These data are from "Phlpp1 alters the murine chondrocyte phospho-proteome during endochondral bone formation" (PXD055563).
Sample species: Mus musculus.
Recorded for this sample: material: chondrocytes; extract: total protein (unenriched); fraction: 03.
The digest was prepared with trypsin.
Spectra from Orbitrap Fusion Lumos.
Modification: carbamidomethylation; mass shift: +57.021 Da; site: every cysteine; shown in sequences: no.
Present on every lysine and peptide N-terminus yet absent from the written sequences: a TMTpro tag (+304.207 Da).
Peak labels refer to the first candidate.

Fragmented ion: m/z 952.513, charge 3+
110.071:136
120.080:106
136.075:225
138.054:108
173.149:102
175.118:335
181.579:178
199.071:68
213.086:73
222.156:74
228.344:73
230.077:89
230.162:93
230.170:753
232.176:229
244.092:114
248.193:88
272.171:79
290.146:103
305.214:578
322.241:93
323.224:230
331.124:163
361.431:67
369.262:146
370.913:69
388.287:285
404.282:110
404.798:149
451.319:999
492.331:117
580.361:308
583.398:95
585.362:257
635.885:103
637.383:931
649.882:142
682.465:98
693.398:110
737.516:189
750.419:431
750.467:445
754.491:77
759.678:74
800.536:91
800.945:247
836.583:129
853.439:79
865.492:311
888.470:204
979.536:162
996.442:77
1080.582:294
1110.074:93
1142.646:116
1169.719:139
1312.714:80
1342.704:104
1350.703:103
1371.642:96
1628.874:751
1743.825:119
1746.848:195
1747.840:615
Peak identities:
y1: 451.319
y3: 637.383
b9: 1628.874
intact tag: 305.214
y4: 750.467
b8^2: 750.419
y5: 865.492
y2: 580.361
y7: 1080.582
b5^2: 585.362
b10^2: 888.470
b1: 737.516
int ESN: 331.124
y6: 979.536
b1^2: 369.262
b6^2: 649.882
b5: 1169.719
b2: 836.583
b3^2: 492.331
int NE: 244.092
b7^2: 693.398
immonium F: 120.080
b14^2: 1110.074
int ND: 230.077
What it could be:
- KVFGEESNEFTNDLGEK | almost certain
Molecular formula: C108[13C]21H202N24[15N]6O41
Backbone bonds with an ion: 15 of 16
From protein: Inositol polyphosphate 1-phosphatase (Inpp1, P49442)
Species: Mus musculus
Precursor neutral mass: 2854.517 Da